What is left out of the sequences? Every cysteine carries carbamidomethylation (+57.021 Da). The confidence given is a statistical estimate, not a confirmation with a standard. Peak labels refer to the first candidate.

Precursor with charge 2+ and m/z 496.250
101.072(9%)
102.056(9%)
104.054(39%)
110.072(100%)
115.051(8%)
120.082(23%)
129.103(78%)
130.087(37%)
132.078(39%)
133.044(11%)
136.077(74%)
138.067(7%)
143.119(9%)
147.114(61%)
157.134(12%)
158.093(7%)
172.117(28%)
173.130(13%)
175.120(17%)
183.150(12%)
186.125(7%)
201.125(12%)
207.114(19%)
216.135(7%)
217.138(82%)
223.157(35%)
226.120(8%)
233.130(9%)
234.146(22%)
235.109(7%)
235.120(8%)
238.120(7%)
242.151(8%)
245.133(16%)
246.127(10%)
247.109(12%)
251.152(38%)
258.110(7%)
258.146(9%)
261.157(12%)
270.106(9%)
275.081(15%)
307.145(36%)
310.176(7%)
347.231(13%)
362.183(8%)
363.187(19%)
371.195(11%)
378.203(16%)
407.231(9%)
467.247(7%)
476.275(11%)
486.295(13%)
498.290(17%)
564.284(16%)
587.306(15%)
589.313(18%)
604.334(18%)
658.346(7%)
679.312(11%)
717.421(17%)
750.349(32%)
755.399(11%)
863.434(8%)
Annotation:
101.07	imm Q
102.06	imm E
129.10	y(1)-H2O
130.09	y(1)-NH3
133.04	imm C(cam)
147.11	y(1)
216.14	y(2)-H2O
234.15	y(2)
275.08	b(2)
347.23	y(3)
476.28	y(4)
587.31	y(5)-NH3
604.33	y(5)
717.42	y(6)
Best hit: NCLQELSK (0.99)
Chemical formula: C40H70N12O15S | Calculated monoisotopic mass: 990.4804 Da | Explained intensity: 25% | Bonds covered: 6 of 7 | Taxon: Candida albicans | Observed mass: 990.485 Da | Residues the ladder does not order: N1-C2

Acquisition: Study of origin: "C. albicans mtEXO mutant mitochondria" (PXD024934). The sample originates from Candida albicans. Experimental condition: material: isolated mitochondria; extract: FASP trypsin digest. The peptides come from proteins digested with trypsin. Fragment spectra were generated by HCD and measured on LTQ Orbitrap Elite.